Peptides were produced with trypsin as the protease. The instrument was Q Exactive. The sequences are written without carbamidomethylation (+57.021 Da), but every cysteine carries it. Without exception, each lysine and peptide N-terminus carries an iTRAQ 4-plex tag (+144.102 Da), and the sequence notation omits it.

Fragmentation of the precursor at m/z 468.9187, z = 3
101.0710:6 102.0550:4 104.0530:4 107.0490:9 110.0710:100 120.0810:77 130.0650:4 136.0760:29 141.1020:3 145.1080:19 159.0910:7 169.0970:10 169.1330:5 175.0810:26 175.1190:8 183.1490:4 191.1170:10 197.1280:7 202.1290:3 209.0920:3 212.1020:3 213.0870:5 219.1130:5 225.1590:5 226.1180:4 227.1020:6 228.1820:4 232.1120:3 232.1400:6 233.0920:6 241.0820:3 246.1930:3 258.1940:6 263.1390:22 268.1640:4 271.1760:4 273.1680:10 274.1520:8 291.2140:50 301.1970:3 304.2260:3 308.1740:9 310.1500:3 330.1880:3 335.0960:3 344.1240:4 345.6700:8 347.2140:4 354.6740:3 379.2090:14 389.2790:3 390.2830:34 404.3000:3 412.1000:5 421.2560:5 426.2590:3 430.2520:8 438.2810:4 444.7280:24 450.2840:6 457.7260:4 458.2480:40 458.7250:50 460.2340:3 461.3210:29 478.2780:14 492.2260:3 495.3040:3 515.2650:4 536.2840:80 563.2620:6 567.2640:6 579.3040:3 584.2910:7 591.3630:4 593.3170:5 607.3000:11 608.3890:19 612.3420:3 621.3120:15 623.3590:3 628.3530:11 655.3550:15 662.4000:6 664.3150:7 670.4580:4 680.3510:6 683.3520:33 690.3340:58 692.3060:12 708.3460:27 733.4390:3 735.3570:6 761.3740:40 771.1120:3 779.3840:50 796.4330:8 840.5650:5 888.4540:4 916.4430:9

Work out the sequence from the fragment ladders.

Precursor (3+) at m/z 468.9187: neutral mass 1403.734 Da.

b series read N-terminus first; origin at a proton (1.007):
b1 274.1520: +273.1447 = E with the terminal +144.10
b2 460.2340: +186.0820 = W
b3 607.3000: +147.0660 = F
b4 708.3460: +101.0460 = T
b5 779.3840: +71.0380 = A
b6 916.4430: +137.0590 = H
(MH+ - H2O) less the final b ion: 470.29 = an unassigned stretch

Together the steps give EWFTAH[470.29 Da], with each open stretch written as its mass.

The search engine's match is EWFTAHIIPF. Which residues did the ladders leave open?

Gap 470.29 -> IIPF (470.289)
Total: 1403.736 Da calculated, 1403.734 Da from the precursor.

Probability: 99%
Interpreted peaks: 102.0550 (Imm-E) | 110.0710 (Imm-H) | 120.0810 (Imm-F) | 145.1080 (whole tag) | 159.0910 (Imm-W) | 263.1390 (y2) | 274.1520 (b1) | 310.1500 (int TAH) | 458.7250 (b6++) | 460.2340 (b2) | 515.2650 (b7++) | 579.3040 (a3) | 607.3000 (b3) | 680.3510 (a4) | 690.3340 (b4-H2O) | 708.3460 (b4) | 761.3740 (b5-H2O) | 779.3840 (b5) | 888.4540 (a6) | 916.4430 (b6)